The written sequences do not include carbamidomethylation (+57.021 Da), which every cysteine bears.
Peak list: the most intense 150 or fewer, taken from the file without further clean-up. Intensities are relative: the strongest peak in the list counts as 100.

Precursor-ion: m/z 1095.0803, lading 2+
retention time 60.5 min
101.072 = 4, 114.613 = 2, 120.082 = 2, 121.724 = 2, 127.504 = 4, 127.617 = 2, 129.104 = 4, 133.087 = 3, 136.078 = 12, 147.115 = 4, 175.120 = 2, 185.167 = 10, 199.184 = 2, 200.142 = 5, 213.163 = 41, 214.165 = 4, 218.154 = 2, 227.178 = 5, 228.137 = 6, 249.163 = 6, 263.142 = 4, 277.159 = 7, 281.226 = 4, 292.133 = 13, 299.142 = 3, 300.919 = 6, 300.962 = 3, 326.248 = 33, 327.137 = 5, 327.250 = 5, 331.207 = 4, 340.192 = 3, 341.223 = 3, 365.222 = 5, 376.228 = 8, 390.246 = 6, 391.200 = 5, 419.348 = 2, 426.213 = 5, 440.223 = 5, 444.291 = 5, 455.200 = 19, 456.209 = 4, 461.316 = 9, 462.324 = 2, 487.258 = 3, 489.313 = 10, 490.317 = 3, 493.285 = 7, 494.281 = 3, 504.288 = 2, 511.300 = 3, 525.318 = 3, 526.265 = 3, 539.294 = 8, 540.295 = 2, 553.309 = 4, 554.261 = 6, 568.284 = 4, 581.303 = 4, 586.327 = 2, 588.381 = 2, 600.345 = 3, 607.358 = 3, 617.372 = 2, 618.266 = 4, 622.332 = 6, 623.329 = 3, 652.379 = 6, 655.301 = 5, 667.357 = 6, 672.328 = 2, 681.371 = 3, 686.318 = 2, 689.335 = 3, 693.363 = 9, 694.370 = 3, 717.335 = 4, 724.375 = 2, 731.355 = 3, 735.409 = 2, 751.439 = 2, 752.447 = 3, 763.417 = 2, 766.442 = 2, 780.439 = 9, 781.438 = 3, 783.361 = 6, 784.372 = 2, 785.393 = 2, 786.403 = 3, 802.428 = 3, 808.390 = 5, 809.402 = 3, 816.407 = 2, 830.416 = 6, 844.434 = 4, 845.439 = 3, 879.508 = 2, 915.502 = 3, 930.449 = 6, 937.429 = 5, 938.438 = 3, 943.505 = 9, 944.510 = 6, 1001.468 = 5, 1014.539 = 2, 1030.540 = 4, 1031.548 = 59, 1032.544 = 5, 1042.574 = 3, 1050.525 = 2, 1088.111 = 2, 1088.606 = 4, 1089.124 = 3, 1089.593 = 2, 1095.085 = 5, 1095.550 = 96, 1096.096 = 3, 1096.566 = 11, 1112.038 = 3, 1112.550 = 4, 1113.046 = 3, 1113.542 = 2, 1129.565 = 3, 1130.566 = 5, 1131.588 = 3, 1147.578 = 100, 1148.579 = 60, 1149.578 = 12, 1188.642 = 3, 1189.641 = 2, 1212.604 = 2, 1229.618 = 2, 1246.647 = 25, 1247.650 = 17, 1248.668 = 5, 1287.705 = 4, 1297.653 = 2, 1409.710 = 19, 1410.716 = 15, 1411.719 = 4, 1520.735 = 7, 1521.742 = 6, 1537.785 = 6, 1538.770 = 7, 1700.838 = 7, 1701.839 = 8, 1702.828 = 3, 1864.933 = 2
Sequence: VLLYYQYVPIEDAEQFAK
Confidence: 0.99
Backbone bonds with an ion: 16 of 17; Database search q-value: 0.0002; From protein: tRNA uridine(34) hydroxylase (trhO, A0AAW9K540); Position in protein: 7-24; Precursor neutral mass: 2188.146 Da; Order not shown by the fragments: V1-L2
Peak assignments:
101.072 immonium Q
120.082 immonium F
129.104 y1-H2O
136.078 immonium Y
147.115 y1
185.167 a2
199.184 internal-LL-CO
200.142 y2-H2O
213.163 b2
214.165 b2 iso1
218.154 y2
227.178 internal-LL
249.163 internal-LY-CO
263.142 internal-YV
277.159 internal-LY
292.133 internal-YQ
299.142 internal-YY-CO
326.248 b3
327.137 internal-YY
327.250 b3 iso1
340.192 internal-PIE
365.222 y3
390.246 internal-LLY
391.200 internal-QYV
440.223 internal-LYY
455.200 internal-YYQ
461.316 a4
462.324 a4 iso1
489.313 b4
490.317 b4 iso1
493.285 y4
553.309 internal-LLYY
568.284 internal-LYYQ
618.266 internal-YYQY
622.332 y5
652.379 b5
655.301 internal-PIEDAE
693.363 y6
694.370 y6 iso1
752.447 a6
763.417 b6-NH3
780.439 b6
781.438 b6 iso1
808.390 y7
937.429 y8
938.438 y8 iso1
943.505 b7
944.510 b7 iso1
1042.574 b8
1050.525 y9
1129.565 y10-H2O
1147.578 y10
1148.579 y10 iso1
1149.578 y10 iso2
1229.618 y11-NH3
1246.647 y11
1247.650 y11 iso1
1409.710 y12
1410.716 y12 iso1
1411.719 y12 iso2
1520.735 y13-NH3
1521.742 y13-NH3 iso1
1537.785 y13
1700.838 y14
1701.839 y14 iso1

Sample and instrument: Sample details: material: bacterial cells; medium: meat simulation medium; time: exponential growth phase. Proteins were subjected to digestion with trypsin. Note that the data were acquired on Q Exactive HF-X with HCD fragmentation.